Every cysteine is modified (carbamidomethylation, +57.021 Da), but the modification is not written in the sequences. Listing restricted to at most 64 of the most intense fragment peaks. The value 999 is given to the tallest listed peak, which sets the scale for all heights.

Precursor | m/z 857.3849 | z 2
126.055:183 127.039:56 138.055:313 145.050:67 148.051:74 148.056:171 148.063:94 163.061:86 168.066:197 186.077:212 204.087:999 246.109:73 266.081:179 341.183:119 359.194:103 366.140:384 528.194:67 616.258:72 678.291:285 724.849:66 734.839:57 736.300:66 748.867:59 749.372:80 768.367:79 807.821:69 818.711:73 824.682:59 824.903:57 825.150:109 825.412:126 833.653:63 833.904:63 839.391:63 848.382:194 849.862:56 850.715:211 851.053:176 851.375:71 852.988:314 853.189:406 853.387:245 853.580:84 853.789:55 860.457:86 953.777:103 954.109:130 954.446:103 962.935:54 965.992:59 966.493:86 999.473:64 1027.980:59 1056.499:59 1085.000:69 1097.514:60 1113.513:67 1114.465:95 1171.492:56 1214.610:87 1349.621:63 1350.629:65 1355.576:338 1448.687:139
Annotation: 266.08 = y2; 1114.47 = y10; 1171.49 = y11; 1355.58 = y13; 678.29 = y13 2+; 734.84 = y14 2+; 246.11 = b3; 359.19 = b4; 1349.62 = b14; 1448.69 = b15; 724.85 = b15 2+; 768.37 = b16 2+; 341.18 = b4-H2O; 848.38 = precursor-H2O 2+; 1350.63 = b14 M+1
First choice: SGTLPSGPPGHTMEVSC [probable, 90%]
Elemental formula: C70H112N20O26S2; Monoisotopic mass: 1712.7498 Da; Mass error: +3.2 ppm; Protein's organism: Mus musculus; Observed mass: 1712.755 Da; Termini: one end was not made by the enzyme; Stretches of unproven order: S1-T3, P5-S6, P8-E14

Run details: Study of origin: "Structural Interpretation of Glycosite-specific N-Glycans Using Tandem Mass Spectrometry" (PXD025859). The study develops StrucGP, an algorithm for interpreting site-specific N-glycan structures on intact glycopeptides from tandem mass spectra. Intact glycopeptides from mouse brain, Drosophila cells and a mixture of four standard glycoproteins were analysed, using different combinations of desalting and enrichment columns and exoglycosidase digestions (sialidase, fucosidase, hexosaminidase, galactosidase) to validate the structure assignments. Sample details: organism: Mus musculus; material: brain; treatment: sialidase. The protease here was trypsin. Spectra were acquired by HCD fragmentation; the instrument was Orbitrap Fusion Lumos.